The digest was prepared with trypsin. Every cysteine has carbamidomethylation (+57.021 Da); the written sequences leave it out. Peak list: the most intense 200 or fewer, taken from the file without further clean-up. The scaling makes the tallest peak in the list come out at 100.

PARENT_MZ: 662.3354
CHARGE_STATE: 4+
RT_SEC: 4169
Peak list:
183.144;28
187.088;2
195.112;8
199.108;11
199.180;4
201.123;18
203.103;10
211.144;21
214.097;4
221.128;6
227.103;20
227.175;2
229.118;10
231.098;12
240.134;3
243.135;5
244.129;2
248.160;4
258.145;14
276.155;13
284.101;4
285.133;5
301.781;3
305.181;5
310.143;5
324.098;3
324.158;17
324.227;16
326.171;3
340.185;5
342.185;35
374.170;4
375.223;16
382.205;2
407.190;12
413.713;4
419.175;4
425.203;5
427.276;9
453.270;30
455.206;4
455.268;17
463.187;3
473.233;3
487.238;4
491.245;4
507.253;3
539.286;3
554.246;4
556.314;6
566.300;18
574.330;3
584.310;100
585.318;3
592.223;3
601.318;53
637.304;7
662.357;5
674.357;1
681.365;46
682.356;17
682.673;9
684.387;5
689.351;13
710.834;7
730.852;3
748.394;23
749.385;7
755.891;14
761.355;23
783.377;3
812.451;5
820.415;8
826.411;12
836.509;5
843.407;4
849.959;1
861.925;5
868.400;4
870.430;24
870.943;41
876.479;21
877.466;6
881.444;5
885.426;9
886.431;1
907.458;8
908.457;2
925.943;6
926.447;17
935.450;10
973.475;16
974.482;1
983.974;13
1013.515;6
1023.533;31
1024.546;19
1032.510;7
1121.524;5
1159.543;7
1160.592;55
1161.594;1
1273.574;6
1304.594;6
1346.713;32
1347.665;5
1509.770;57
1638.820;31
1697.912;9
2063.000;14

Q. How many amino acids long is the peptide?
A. 22 residues in total.

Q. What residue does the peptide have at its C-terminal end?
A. K (lysine).

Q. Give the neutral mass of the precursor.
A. The calculation (m/z − 1.00728) × 4 returns 2645.312 Da.

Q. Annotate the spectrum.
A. 195.11 [int PP], 199.11 [int EP-CO], 199.18 [int IL-CO], 201.12 [int EV-CO], 203.10 [int ET-CO], 211.14 [int PI], 227.10 [int EP], 227.18 [int IL], 229.12 [int EV], 231.10 [int ET], 243.14 [int LE], 258.15 [y(2)-H2O], 276.16 [y(2)], 285.13 [int HF], 324.16 [int EPP], 324.23 [int PIL], 326.17 [int PEV], 340.19 [int LEP], 342.19 [b(3)], 374.17 [int FPE], 375.22 [y(3)], 425.20 [int PPET], 427.28 [a(4)], 453.27 [int PILE], 455.27 [b(4)], 487.24 [y(4)-NH3], 554.25 [int PPETE], 556.31 [a(5)], 566.30 [b(5)-H2O], 584.31 [b(5)], 585.32 [b(5) isotope], 601.32 [y(5)], 681.37 [b(6)], 682.67 [b(17)+++], 748.39 [y(6)], 861.93 [y(14)-NH3++], 870.43 [y(14)++], 876.48 [y(7)], 907.46 [b(8)], 908.46 [b(8) isotope], 925.94 [y(15)-H2O++], 926.45 [y(15)-NH3++], 1023.53 [y(8)], 1024.55 [y(8) isotope], 1160.59 [y(9)], 1161.59 [y(9) isotope], 1346.71 [y(11)], 1509.77 [y(12)], 1638.82 [y(13)], 2063.00 [y(17)]

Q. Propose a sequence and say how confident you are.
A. MPILEPPETEYSVHFKFPEVEK
ID confidence: high, 99%

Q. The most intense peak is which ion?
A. m/z 584.310 is labelled b(5), which refers to the first 5 residues (MPILE), charge 1+.